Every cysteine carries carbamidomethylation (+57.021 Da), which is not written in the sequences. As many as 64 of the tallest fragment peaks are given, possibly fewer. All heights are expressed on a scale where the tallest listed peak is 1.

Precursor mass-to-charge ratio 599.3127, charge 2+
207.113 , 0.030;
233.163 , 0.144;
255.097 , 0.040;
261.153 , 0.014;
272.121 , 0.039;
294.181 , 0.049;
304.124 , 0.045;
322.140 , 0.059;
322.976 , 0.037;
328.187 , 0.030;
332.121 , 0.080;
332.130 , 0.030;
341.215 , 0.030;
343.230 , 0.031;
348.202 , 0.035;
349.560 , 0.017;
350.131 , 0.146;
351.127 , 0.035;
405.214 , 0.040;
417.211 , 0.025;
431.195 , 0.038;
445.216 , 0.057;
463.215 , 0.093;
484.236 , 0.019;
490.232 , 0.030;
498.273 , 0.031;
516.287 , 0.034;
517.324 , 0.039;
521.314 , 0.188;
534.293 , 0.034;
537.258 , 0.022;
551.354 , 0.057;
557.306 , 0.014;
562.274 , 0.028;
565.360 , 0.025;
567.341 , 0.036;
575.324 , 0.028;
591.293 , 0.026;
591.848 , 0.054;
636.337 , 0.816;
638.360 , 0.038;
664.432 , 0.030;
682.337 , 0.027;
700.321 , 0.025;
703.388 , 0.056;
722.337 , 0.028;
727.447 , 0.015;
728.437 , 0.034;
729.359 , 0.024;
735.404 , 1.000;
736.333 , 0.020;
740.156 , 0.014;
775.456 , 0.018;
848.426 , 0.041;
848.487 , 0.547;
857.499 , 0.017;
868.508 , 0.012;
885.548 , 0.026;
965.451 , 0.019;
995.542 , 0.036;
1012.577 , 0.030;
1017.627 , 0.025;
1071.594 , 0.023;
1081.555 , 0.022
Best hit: DSFLVN[Deamidated]GVAFK 0.99
Molecular formula: C56H84N12O17 | Theoretical neutral mass: 1196.6077 Da | Share of listed intensity explained: 67% | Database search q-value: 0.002
What each peak is:
735.404	y7+
636.337	y6+
848.487	y8+
521.314	y5+
350.131	b3+
463.215	b4+
332.121	b3-H2O+
322.140	a3+
445.216	b4-H2O+
294.181	y2+
272.121	internal VN[Deamidated]G
995.542	y9+
498.273	y9++
328.187	internal LVN[Deamidated]
261.153	y5++

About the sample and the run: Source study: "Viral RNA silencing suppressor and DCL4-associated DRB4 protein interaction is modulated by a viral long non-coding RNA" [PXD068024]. Organism: Nicotiana benthamiana. Recorded for this sample: material: leaf; treatment: TurboID-EYFP-p14 (bait); extract: streptavidin enrichment of biotinylated proteins; dose: 200 µM biotin; time: 40 h post-infiltration plus 6 h biotin; method: timsTOF Pro 2, DDA. Protease: trypsin.